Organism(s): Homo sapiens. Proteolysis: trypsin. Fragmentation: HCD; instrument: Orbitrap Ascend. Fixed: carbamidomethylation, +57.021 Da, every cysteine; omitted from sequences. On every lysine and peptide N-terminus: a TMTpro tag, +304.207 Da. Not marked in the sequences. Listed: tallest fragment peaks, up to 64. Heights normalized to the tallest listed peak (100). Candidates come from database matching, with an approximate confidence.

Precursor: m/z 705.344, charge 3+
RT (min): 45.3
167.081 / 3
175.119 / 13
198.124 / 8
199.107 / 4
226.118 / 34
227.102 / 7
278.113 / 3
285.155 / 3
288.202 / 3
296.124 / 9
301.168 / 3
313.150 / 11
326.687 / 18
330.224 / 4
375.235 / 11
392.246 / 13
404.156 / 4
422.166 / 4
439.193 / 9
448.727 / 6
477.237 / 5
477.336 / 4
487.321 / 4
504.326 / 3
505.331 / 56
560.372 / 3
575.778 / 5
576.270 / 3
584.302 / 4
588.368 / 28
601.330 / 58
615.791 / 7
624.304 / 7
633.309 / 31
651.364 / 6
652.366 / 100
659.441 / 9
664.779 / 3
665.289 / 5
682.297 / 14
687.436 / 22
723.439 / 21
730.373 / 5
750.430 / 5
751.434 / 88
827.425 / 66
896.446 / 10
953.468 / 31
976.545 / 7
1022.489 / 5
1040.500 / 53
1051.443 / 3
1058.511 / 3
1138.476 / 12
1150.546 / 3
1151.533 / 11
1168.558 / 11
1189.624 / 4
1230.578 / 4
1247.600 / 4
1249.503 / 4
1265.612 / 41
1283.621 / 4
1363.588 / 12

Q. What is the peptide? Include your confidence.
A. SLM[Oxidation]VPQSGS[Phospho]PEPESIR - 99%

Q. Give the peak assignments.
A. y1 (175.12), internal PQ-CO (198.12), internal PE-CO (199.11), internal PQ (226.12), internal PE (227.10), y2 (288.20), y5^2 (301.17), internal PQS (313.15), y3 (375.24), b1 (392.25), y8-H3PO4^2 (448.73), y9-H3PO4^2 (477.24), a2 (477.34), b2-H2O (487.32), b2 (505.33), y5-NH3 (584.30), b3-CH4SO (588.37), y5 (601.33), y12-H3PO4^2 (633.31), b3 (652.37), y12^2 (682.30), b4-CH4SO (687.44), a4 (723.44), y6 (730.37), b4 (751.43), y7 (827.43), y8-H3PO4 (896.45), y9-H3PO4 (953.47), b6 (976.55), y10-H3PO4 (1040.50), y9 (1051.44), y10 (1138.48), y11-H3PO4 (1168.56), b9-H3PO4 (1189.62), y11-NH3 (1249.50), y12-H3PO4 (1265.61), y12 (1363.59)

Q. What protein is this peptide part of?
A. Multiple PDZ domain protein (MPDZ, O75970), residues 1587 to 1602.